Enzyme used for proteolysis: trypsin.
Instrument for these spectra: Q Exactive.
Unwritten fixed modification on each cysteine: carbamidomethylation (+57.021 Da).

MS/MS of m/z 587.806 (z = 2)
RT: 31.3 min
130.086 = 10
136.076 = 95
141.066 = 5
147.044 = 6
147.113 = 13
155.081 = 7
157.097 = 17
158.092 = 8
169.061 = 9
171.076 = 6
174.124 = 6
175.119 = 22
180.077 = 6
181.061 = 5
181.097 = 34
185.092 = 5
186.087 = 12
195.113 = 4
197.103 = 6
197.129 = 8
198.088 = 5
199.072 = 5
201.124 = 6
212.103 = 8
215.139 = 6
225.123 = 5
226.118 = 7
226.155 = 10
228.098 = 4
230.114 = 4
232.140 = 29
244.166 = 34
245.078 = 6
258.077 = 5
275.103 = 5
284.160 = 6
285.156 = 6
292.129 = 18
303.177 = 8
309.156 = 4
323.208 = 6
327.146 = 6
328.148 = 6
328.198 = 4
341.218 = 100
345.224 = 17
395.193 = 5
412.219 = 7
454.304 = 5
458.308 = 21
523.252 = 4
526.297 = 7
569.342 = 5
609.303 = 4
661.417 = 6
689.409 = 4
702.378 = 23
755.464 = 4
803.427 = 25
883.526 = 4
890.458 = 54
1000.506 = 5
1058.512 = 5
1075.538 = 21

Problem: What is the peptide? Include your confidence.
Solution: VGQSTDELLGR (high)

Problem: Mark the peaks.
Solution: b2 = 157.097, y1-NH3 = 158.092, y1 = 175.119, y2 = 232.140, b3 = 285.156, y3-NH3 = 328.198, y3 = 345.224, y4 = 458.308, y5-H2O = 569.342, y6 = 702.378, y7 = 803.427, y8 = 890.458, y10-NH3 = 1058.512, y10 = 1075.538

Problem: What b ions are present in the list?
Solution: b2 and b3.

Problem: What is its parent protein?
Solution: Apolipoprotein E (APOE, F6VBP9), residues 141 to 151.